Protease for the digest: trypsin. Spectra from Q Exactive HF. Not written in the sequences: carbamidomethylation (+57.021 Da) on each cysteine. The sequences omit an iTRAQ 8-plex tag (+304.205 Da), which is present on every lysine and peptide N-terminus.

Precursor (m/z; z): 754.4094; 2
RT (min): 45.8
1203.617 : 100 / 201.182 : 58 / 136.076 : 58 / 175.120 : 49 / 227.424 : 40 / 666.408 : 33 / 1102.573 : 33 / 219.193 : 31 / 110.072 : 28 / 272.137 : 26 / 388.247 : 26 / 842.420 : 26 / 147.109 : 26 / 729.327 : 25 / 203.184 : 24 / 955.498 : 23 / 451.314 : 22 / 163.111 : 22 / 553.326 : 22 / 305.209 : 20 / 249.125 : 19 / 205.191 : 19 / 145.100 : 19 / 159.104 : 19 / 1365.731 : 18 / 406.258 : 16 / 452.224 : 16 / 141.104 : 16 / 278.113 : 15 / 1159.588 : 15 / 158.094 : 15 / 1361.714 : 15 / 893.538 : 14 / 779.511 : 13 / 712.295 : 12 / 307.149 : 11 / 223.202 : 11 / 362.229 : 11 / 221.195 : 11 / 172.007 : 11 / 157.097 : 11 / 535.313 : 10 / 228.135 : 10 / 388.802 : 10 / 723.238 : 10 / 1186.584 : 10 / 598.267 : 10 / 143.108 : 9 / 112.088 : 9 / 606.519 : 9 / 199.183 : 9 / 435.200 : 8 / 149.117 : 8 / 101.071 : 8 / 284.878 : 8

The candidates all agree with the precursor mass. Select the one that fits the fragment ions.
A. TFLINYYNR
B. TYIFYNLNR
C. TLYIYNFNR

A = TFLINYYNR.

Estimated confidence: firm
Peak labels:
175.12 y1
452.22 y3
729.33 y5
842.42 y6
955.50 y7
1102.57 y8
406.26 b1
553.33 b2
666.41 b3
779.51 b4
893.54 b5
158.09 y1-NH3
272.14 y2-NH3
435.20 y3-NH3
598.27 y4-NH3
712.30 y5-NH3
535.31 b2-H2O
112.09 imm(R-NH3)
136.08 imm(Y)